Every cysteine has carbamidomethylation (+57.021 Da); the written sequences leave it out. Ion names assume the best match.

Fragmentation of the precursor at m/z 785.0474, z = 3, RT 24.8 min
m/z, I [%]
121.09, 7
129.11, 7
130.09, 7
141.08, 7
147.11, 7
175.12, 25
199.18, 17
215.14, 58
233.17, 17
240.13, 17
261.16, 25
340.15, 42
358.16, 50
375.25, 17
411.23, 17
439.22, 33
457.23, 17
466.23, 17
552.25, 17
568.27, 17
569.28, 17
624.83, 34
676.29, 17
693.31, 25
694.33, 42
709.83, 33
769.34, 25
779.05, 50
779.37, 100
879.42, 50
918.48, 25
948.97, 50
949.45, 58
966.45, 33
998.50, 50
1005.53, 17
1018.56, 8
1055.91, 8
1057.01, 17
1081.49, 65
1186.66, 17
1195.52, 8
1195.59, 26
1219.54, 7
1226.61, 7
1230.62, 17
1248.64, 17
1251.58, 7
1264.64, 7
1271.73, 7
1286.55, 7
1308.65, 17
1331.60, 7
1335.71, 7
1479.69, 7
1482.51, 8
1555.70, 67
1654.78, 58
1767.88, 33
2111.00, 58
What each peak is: parent-NH3³⁺ at 779.37, y13 at 1555.70, a2 at 215.14, y14 at 1654.78, y18 at 2111.00, y16²⁺ at 948.97, b3 at 358.16, parent-H2O³⁺ at 779.05, y7 at 879.42, y17²⁺ at 998.50, b3-H2O at 340.15, y8 at 966.45, y15 at 1767.88, b4-H2O at 439.22, y12²⁺ at 709.83, y1 at 175.12, y5 at 693.31, y13-H2O²⁺ at 769.34, b4 at 457.23, y9²⁺ at 552.25, b5-H2O at 568.27, y5-NH3 at 676.29, y11 at 1331.60
Top hit: ELDVELVHSLDHSSVVCCVR
Estimated probability: 0.99
Other possibilities: -
Theoretical neutral mass: 2352.1202 Da
Precursor mass error: +0.1 ppm
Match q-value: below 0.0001
Measured neutral mass: 2352.120 Da
Stretches of unproven order: E1-L2, L10-D11, S14-V15, V16-V19

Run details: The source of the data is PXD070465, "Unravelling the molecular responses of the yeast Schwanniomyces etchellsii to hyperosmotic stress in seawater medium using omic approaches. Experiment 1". The digesting enzyme was trypsin. Acquisition was done on TripleTOF 6600+.